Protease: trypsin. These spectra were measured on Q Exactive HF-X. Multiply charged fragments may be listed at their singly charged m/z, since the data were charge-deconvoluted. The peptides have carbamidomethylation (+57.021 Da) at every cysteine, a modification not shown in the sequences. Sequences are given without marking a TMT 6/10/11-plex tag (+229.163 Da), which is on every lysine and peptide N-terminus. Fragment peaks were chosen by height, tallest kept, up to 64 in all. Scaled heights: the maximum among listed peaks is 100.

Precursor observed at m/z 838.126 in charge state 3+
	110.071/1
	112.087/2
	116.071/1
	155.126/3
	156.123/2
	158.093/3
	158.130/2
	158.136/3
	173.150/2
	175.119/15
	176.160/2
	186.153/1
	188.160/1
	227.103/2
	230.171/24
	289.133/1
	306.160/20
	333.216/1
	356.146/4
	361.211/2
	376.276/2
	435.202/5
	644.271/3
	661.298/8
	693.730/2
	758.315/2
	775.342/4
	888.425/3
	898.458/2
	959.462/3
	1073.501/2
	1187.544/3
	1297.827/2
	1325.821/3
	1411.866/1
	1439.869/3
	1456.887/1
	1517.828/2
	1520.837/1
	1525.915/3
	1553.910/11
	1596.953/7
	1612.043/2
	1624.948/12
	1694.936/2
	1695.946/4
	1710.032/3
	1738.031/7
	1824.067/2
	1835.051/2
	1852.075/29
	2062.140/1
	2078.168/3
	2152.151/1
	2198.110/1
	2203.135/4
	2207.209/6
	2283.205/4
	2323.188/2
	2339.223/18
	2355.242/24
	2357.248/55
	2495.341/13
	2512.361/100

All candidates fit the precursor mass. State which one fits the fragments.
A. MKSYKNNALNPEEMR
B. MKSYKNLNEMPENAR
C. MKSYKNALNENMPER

A fits best.

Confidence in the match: almost certain
Fragment matches: 112.087 [R-NH3 immonium]; 158.093 [y1-NH3]; 175.119 [y1]; 230.171 [tag ion]; 289.133 [y2-NH3]; 306.160 [y2]; 333.216 [a1]; 356.146 [PEE internal]; 361.211 [b1]; 435.202 [y3]; 644.271 [y5-NH3]; 661.298 [y5]; 758.315 [y6-NH3]; 775.342 [y6]; 888.425 [y7]; 959.462 [y8]; 1073.501 [y9]; 1187.544 [y10]; 1297.827 [a5]; 1325.821 [b5]; 1411.866 [a6]; 1439.869 [b6]; 1525.915 [a7]; 1553.910 [b7]; 1596.953 [a8]; 1624.948 [b8]; 1710.032 [a9]; 1738.031 [b9]; 1835.051 [b10-NH3]; 1852.075 [b10]; 2078.168 [b12]; 2152.151 [y14]; 2207.209 [b13]; 2512.361 [parent]